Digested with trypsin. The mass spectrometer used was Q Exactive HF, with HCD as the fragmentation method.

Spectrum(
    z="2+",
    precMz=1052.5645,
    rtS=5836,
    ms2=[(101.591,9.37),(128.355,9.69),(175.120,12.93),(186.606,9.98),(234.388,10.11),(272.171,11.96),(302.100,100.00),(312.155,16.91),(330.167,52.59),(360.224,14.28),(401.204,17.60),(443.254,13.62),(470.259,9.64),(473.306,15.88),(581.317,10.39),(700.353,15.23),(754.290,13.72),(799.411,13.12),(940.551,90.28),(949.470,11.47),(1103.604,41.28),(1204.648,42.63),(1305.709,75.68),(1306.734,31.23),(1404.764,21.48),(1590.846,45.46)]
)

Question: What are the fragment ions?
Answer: 360.224 y3 +NVK, 473.306 y4 +I, 940.551 y8, 1103.604 y9 +Y, 1204.648 y10 +T, 1305.709 y11 +T, 1404.764 y12 +V, 1590.846 y14 +GE, 330.167 b3 +LSE, 443.254 b4 +L, 700.353 b7 +AGE, 799.411 b8 +V, 312.155 b3-H2O, 401.204 int. SELA, 470.259 int. ELIN

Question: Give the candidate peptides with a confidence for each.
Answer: LSELAGEVTTYPQELINVK
Assignment confidence: 0.99

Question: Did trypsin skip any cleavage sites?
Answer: It has none.